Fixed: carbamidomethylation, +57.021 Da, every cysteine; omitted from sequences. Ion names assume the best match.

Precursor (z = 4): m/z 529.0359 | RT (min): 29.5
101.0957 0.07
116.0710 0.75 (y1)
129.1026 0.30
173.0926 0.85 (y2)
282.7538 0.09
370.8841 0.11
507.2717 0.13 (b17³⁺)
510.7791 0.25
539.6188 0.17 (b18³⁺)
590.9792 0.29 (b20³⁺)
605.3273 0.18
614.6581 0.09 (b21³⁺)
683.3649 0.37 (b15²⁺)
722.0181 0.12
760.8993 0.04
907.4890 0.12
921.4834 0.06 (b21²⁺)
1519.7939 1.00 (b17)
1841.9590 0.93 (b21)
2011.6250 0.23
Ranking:
  KGAAGEPGKAGERGVPGPPGAVGP (90%)
Modified residues: none
Elemental formula: C91H149N29O29
Theoretical neutral mass: 2112.1076 Da
Bonds covered: 7 of 23
Species: Homo sapiens

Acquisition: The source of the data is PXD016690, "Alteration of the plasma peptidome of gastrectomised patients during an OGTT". Taxonomy: Homo sapiens. Sample conditions: material: blood plasma; extract: acetonitrile precipitation and HLB solid-phase extraction (peptides). The peptides went into the measurement without being digested by a protease. The spectra were recorded on Q Exactive.